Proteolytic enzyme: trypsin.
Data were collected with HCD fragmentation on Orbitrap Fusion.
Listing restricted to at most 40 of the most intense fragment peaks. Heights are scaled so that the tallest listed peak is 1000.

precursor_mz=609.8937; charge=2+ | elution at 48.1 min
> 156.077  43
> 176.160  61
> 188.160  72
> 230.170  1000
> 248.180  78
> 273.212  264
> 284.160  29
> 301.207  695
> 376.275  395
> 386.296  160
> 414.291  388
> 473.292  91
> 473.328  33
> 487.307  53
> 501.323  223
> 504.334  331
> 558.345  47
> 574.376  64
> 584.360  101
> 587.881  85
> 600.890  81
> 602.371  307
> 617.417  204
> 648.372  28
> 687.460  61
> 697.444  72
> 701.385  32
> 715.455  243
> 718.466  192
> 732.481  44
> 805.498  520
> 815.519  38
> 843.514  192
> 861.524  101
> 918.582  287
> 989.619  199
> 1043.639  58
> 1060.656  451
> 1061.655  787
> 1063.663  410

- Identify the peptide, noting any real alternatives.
  1. (tmt)-AISTLQK(tmt) (confidence 99%)

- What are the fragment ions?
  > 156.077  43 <?>
> 176.160  61 <?>
> 188.160  72 <?>
> 230.170  1000 <whole tag>
> 248.180  78 <?>
> 273.212  264 <a1>
> 284.160  29 <?>
> 301.207  695 <b1>
> 376.275  395 <y1>
> 386.296  160 <a2>
> 414.291  388 <b2>
> 473.292  91 <?>
> 473.328  33 <a3>
> 487.307  53 <y2-NH3>
> 501.323  223 <b3>
> 504.334  331 <y2>
> 558.345  47 <?>
> 574.376  64 <a4>
> 584.360  101 <b4-H2O>
> 587.881  85 <?>
> 600.890  81 <p-H2O++>
> 602.371  307 <b4>
> 617.417  204 <y3>
> 648.372  28 <?>
> 687.460  61 <a5>
> 697.444  72 <b5-H2O>
> 701.385  32 <?>
> 715.455  243 <b5>
> 718.466  192 <y4>
> 732.481  44 <?>
> 805.498  520 <y5>
> 815.519  38 <a6>
> 843.514  192 <b6>
> 861.524  101 <?>
> 918.582  287 <y6>
> 989.619  199 <?>
> 1043.639  58 <?>
> 1060.656  451 <?>
> 1061.655  787 <?>
> 1063.663  410 <?>

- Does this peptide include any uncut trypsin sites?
  No, none.

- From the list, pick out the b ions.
  b1, b2, b3, b4, b5 and b6.